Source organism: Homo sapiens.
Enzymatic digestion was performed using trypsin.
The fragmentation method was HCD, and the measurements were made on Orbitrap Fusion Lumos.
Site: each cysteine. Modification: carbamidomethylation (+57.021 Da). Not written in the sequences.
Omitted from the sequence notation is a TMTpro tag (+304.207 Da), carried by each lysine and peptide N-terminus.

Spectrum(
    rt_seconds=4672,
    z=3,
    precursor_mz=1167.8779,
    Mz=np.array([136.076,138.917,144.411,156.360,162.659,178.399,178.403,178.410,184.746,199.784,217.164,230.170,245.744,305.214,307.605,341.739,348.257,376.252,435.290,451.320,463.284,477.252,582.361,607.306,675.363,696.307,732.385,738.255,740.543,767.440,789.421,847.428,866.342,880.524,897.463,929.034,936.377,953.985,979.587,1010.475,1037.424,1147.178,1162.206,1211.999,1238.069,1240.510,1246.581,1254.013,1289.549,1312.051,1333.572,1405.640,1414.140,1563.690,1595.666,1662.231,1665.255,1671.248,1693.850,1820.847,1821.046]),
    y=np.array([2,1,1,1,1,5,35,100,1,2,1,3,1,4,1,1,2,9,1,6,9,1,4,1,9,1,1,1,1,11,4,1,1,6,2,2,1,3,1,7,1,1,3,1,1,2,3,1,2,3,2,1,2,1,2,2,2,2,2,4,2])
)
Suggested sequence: ASPDGYDCYFDNVGGEFSNTVIGQMK with a sodium ion in place of a proton (+21.982 Da); the site is not settled
Conf.: strong, 90%
Protein match: Prostaglandin reductase 1 (PTGR1, Q14914) | Protein positions: 206-231 | Protein's organism: Homo sapiens | Neutral mass: 3500.612 Da
Marked peaks: {"y4+": 767.440, "b4+": 675.363, "b2+": 463.284, "b1+": 376.252, "b7+": 1010.475, "y1+": 451.320, "y5+": 880.524, "y2+": 582.361, "intact tag": 305.214, "parent-NH3+++": 1162.206, "y15++": 953.985, "y19++": 1246.581, "b9+": 1333.572, "y13+": 1693.850, "immonium Y": 136.076, "b11+": 1595.666, "y22++": 1414.140, "a1+": 348.257, "y19-NH3++": 1238.069, "b5+": 732.385, "y13++": 847.428, "y25++": 1563.690, "a2+": 435.290, "y6+": 979.587}